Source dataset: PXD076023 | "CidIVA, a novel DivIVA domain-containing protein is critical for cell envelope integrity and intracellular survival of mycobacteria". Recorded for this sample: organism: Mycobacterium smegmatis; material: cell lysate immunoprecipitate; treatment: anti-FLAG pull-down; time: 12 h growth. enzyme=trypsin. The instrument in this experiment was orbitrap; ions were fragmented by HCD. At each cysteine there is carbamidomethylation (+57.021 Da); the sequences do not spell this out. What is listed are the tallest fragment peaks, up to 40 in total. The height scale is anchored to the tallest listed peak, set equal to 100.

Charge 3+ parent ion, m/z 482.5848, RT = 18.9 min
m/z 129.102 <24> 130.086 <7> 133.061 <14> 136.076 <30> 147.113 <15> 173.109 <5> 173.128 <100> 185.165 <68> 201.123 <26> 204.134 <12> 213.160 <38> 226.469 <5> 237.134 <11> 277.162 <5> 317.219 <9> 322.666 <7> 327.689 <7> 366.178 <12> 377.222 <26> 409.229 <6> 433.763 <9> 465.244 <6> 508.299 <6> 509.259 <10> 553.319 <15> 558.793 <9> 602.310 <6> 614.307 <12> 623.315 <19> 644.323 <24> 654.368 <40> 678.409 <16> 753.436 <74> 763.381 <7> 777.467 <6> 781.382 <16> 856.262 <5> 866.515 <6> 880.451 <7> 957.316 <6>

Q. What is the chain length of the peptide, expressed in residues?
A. Length: 13 residues.

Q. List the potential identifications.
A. TVEVHVHPDDLGK
How sure: 0.99

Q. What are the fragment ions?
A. a2 (173.128), b2 (201.123), y6 (644.323), y1-H2O (129.102), y11^2 (623.315), y7 (781.382), y1 (147.113), y11-H2O^2 (614.307), y2 (204.134), internal-EVH (366.178), y9^2 (509.259), y3 (317.219), y10^2 (558.793), y8 (880.451), y6^2 (322.666), y1-NH3 (130.086), internal-VEVH (465.244)

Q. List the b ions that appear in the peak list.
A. b2.